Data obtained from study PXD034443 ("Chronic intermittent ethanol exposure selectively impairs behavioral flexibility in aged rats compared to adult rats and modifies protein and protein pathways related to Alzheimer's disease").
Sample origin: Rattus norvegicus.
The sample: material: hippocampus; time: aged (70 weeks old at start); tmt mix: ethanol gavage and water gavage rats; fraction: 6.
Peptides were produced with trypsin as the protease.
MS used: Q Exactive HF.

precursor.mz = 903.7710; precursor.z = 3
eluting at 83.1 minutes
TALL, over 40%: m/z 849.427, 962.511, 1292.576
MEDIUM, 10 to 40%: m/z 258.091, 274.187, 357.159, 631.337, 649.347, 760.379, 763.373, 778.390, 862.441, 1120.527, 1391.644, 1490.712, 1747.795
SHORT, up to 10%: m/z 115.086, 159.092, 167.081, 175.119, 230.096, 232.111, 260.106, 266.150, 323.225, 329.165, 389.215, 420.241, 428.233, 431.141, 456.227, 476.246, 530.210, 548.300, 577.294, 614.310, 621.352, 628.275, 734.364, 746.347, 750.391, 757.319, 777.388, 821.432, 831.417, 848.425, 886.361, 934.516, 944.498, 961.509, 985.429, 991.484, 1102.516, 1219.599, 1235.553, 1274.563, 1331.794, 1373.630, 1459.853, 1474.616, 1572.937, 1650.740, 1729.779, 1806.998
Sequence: [+304.2071]-DQTEAIPC[+57.0215]VVGDEEVWTSDVR (prob. 99%)
Formula: C109[13C]7H182N28[15N]2O42S | Calculated mass: 2708.2924 Da | Error: -0.5 ppm | Bond coverage: 20 of 20 | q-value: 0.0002 | Residues the ladder does not order: none
Peak labels: 159.09 [imm W], 175.12 [y_1], 230.10 [internal PC[+57.0215]-CO], 232.11 [internal C[+57.0215]V-CO], 258.09 [internal PC[+57.0215]], 260.11 [internal C[+57.0215]V], 274.19 [y_2], 357.16 [internal PC[+57.0215]V], 389.22 [y_3], 420.24 [b_1], 431.14 [internal GDEE], 456.23 [internal PC[+57.0215]VV], 476.25 [y_4], 548.30 [b_2], 577.29 [y_5], 621.35 [a_3], 628.28 [internal PC[+57.0215]VVGD], 631.34 [b_3-H2O], 649.35 [b_3], 746.35 [y_6-NH3], 750.39 [a_4], 760.38 [b_4-H2O], 763.37 [y_6], 778.39 [b_4], 821.43 [a_5], 831.42 [b_5-H2O], 849.43 [b_5], 862.44 [y_7], 934.52 [a_6], 944.50 [b_6-H2O], 962.51 [b_6], 991.48 [y_8], 1102.52 [y_9-H2O], 1120.53 [y_9], 1219.60 [b_8], 1235.55 [y_10], 1274.56 [y_11-H2O], 1292.58 [y_11], 1373.63 [y_12-H2O], 1391.64 [y_12], 1490.71 [y_13], 1650.74 [y_14], 1729.78 [y_15-H2O], 1747.80 [y_15]